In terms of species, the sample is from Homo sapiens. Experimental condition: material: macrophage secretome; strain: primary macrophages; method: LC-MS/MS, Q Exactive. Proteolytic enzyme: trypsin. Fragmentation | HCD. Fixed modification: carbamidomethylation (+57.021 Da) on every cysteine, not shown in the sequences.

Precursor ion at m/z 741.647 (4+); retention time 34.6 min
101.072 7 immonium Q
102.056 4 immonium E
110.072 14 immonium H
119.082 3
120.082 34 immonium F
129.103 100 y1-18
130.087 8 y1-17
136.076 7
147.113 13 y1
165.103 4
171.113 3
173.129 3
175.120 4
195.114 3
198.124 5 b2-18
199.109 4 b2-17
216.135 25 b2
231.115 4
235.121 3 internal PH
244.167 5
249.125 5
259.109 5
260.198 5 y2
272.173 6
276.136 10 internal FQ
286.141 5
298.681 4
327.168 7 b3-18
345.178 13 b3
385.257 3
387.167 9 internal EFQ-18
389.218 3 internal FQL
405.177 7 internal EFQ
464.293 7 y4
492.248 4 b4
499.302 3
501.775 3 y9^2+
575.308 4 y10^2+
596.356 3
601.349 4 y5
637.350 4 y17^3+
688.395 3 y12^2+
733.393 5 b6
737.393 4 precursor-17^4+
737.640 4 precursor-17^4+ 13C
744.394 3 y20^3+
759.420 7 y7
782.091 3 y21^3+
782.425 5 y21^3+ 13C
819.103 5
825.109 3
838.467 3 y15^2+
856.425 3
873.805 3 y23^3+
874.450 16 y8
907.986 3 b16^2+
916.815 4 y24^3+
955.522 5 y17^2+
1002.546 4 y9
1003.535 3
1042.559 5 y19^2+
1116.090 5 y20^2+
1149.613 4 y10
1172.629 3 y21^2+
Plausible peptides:
1. SKEFQLFSSPHGKDLLFKDSAHGFLK, probability 99%
Mods: none
Elemental formula: C138H207N35O38
Monoisotopic mass: 2962.5341 Da
Explained intensity: 82%
Bonds covered: 17 of 25
Source protein: Serotransferrin (TF, P02787)
Organism: Homo sapiens
Order taken from the database: S1-K2, P10-H11, G12-D14, S20-A21, G23-F24